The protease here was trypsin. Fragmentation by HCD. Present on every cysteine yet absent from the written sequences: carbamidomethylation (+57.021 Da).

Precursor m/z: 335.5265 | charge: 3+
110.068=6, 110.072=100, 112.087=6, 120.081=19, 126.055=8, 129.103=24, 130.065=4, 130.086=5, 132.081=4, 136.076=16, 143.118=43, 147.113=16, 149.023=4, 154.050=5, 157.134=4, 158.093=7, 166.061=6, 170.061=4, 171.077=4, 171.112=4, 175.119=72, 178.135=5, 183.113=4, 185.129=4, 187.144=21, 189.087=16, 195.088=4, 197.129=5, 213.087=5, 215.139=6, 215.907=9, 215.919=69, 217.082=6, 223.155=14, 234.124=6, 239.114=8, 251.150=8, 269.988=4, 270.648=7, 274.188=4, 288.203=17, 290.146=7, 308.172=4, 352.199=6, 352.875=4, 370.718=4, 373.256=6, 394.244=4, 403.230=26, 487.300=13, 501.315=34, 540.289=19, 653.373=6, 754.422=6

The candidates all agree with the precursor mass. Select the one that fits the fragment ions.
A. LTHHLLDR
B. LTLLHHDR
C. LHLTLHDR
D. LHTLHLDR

Choice D (LHTLHLDR).

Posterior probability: 99%
Peak annotations: 175.12 y1, 290.15 y2, 403.23 y3, 540.29 y4, 270.65 y4 2+, 653.37 y5, 754.42 y6, 251.15 b2, 352.20 b3, 158.09 y1-NH3, 223.16 a2, 110.07 imm H, 112.09 imm R-NH3